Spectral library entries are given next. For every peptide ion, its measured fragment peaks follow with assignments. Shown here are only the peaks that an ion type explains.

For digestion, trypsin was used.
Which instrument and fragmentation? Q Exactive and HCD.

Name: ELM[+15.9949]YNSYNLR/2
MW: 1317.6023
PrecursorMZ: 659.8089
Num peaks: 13
136.076 38 Imm-Y
175.119 19 y1
215.139 39 a2
243.134 16 b2
372.159 68 b3-H2O
402.247 17 y3
565.305 14 y4
652.342 62 y5
749.364 23 y6-NH3
766.382 78 y6
912.410 19 y7-NH3
929.440 100 y7
1076.491 17 y8
ID confidence: very strong

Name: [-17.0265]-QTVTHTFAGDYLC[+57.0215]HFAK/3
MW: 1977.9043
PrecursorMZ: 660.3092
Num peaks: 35
110.072 49 Imm-H
120.081 23 Imm-F
129.102 16 y1-H2O
130.086 16 y1-NH3
133.043 9 Imm-C(cam)
136.076 100 Imm-Y
147.113 20 y1
218.150 13 y2
239.114 15 int(TH)
285.134 11 int(HF)
294.145 7 b3-H2O
298.097 21 int(C[+57.0215]H)
365.218 20 y3
388.200 7 y6++
411.180 7 int(LC[+57.0215]H)
445.165 20 int(C[+57.0215]HF)
469.731 10 y7++
502.278 22 y4
516.202 9 int(C[+57.0215]HFA)
522.268 12 a5
532.251 6 b5-H2O
550.263 20 b5
633.297 10 b6-H2O
651.311 31 b6
662.308 62 y5
775.390 35 y6
780.370 16 b7-H2O
869.419 16 b8
926.436 11 b9
938.456 13 y7
1023.452 8 b10-H2O
1041.465 66 b10
1110.504 11 y9
1181.534 8 y10
1204.528 21 b11
ID confidence: very strong

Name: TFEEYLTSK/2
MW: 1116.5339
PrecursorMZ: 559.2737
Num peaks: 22
120.081 26 Imm-F
129.102 8 y1-H2O
130.086 2 y1-NH3
136.075 7 Imm-Y
147.112 6 y1
215.139 3 int(LT)
221.129 100 a2
231.097 6 int(EE-CO)
234.144 9 y2
249.123 20 b2
259.092 8 int(EE)
277.119 4 int(FE)
335.193 18 y3
404.144 5 int(EEY-H2O)
422.155 7 int(EEY)
448.276 9 y4
611.338 10 y5
722.369 5 y6-H2O
740.380 15 y6
851.414 10 y7-H2O
869.428 42 y7
1016.483 5 y8
ID confidence: very strong